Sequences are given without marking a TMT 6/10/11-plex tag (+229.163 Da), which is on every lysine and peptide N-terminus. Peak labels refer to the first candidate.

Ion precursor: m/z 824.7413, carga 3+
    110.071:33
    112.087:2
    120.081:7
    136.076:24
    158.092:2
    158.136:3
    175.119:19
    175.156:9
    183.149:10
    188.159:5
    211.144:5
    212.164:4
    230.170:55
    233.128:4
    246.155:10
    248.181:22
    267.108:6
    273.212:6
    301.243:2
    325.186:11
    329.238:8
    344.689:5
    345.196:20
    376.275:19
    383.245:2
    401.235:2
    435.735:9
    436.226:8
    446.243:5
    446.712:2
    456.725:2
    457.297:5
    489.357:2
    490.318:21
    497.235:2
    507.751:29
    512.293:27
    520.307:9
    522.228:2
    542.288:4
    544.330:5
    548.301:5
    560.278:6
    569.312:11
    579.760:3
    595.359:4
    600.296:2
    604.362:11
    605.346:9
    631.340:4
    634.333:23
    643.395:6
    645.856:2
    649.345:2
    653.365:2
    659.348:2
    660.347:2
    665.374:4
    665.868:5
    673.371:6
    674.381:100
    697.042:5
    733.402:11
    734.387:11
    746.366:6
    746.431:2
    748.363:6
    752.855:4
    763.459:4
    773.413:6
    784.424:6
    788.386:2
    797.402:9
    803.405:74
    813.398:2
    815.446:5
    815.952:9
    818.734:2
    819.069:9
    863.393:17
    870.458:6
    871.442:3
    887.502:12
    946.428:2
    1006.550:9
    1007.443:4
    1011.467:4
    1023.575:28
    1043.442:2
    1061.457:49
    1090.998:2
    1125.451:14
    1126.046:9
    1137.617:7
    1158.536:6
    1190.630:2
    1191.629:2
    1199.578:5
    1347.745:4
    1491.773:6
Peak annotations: 175.119 [y1+ +R], 763.459 [y5+], 1023.575 [y7+ +PY], 512.293 [y7++], 1137.617 [y8+ +N], 569.312 [y8++], 1347.745 [y10+ +PL], 674.381 [y10++], 345.196 [b1+ +D], 446.243 [b2+ +T], 748.363 [b5+ +STN], 863.393 [b6+ +D], 1125.451 [b8+ +M(+15.99)D], 158.092 [y1-NH3+], 746.431 [y5-NH3+], 1006.550 [y7-NH3+], 665.374 [y10-H2O++], 665.868 [y10-NH3++], 946.428 [b7-CH4SO+], 1061.457 [b8-CH4SO+], 803.405 [parent-CH4SO+++], 818.734 [parent-H2O+++], 819.069 [parent-NH3+++], 325.186 [internal-PLN], 112.087 [immonium R-NH3], 136.076 [immonium Y], 230.170 [whole tag]
Suggested sequence: DTSTNDM(+15.99)DPLNPYGSSKR
Reliability: 99%
Modified residues: oxidation on M7 | Formula: C97[13C]8H168N26[15N]2O38S | Calculated mass: 2471.2004 Da | Precursor error: +0.7 ppm | Intensity explained: 51% | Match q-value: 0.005 | Order not fixed by the main ion series: S3-N5, M7-D8, P9-L10, P12-Y13, G14-K17

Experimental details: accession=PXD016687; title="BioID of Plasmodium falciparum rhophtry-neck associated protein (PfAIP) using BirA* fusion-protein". Material from Plasmodium falciparum was analysed. The sample: material: schizont-infected erythrocytes; genotype: PfAIP-2xFKBP-GFP with mCherry-FRB-BirA* ligase; extract: streptavidin enrichment of biotinylated proteins; method: TMT labelling, nanoLC-MS/MS Q Exactive Plus, positive DDA; mixed samples: rapalog-treated and untreated. Peptides were generated by digestion with trypsin.